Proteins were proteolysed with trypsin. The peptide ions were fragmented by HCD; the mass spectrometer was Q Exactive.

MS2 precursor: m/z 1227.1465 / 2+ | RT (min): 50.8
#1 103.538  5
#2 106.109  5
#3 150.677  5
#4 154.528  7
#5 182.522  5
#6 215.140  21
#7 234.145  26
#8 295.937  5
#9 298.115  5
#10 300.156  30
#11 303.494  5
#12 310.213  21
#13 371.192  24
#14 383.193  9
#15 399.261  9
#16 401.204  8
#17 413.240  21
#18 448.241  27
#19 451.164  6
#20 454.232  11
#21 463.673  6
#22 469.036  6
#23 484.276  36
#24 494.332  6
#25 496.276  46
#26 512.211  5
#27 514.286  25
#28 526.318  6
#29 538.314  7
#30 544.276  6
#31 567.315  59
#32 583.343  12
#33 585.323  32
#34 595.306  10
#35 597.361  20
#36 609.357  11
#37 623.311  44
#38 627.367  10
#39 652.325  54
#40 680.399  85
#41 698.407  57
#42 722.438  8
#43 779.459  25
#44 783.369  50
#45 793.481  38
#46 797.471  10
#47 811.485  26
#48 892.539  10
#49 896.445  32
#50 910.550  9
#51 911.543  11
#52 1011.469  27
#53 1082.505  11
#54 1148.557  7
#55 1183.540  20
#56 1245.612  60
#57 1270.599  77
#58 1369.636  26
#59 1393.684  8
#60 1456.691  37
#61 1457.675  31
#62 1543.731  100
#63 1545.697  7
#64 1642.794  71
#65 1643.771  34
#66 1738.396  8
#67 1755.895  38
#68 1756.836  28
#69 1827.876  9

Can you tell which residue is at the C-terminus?
That is lysine (K).

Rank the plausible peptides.
LTIADLAIVSSVSTADIMGFDVSK (99%)

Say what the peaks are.
215.140 [b2]; 234.145 [y2]; 300.156 [int IAD]; 310.213 [b3-H2O]; 371.192 [int ADLA]; 399.261 [b4]; 401.204 [int TIAD]; 413.240 [int IADL]; 448.241 [y4]; 451.164 [int MGFD]; 496.276 [b5-H2O]; 514.286 [b5]; 595.306 [y5]; 609.357 [b6-H2O]; 627.367 [b6]; 652.325 [y6]; 680.399 [b7-H2O]; 698.407 [b7]; 783.369 [y7]; 793.481 [b8-H2O]; 811.485 [b8]; 892.539 [b9-H2O]; 896.445 [y8]; 910.550 [b9]; 1011.469 [y9]; 1082.505 [y10]; 1270.599 [y12]; 1456.691 [y14]; 1543.731 [y15]; 1642.794 [y16]; 1755.895 [y17]

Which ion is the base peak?
Ion y15 is the peak at m/z 1543.731: the last 15 residues (SSVSTADIMGFDVSK), charge 1+.

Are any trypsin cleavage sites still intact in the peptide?
None.

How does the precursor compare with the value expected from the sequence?
Calculated m/z 1227.1458 implies an error of +0.6 ppm.